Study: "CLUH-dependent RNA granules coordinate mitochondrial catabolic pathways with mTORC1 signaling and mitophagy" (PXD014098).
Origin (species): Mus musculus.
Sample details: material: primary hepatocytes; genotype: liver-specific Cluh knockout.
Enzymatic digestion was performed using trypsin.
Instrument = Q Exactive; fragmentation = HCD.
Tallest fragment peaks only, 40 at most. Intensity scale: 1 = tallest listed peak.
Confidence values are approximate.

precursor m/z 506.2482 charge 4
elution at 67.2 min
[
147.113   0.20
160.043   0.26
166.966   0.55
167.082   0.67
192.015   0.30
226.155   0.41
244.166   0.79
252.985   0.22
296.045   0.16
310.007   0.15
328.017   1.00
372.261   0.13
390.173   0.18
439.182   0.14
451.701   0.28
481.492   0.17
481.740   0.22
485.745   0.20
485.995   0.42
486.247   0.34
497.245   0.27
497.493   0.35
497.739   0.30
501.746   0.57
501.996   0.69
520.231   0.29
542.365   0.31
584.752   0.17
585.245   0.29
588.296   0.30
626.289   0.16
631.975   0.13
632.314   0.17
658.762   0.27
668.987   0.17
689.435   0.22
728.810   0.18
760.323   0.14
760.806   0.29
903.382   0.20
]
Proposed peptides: {"QMNQRFDHEM[Oxidation]FGLKPK": "fair, 80%", "QM[Oxidation]NQRFDHEMFGLKPK": "speculative, 10%"}
Localization is not certain.
Neutral mass: 2020.964 Da
Peak labels, assuming the first:
244.17	y2+
502.00	prec-NH3++++
501.75	prec-H2O++++
226.16	y2-H2O+
542.37	y5+
588.30	y14+++
585.25	b9-NH3++
760.81	b12-NH3++
520.23	b8-H2O++
451.70	b7-H2O++
658.76	b10-NH3++
689.44	y6+
147.11	y1+
903.38	b7-NH3+
584.75	b9-H2O++
632.31	y15+++ isotope
760.32	b12-H2O++
372.26	y3+
631.98	y15+++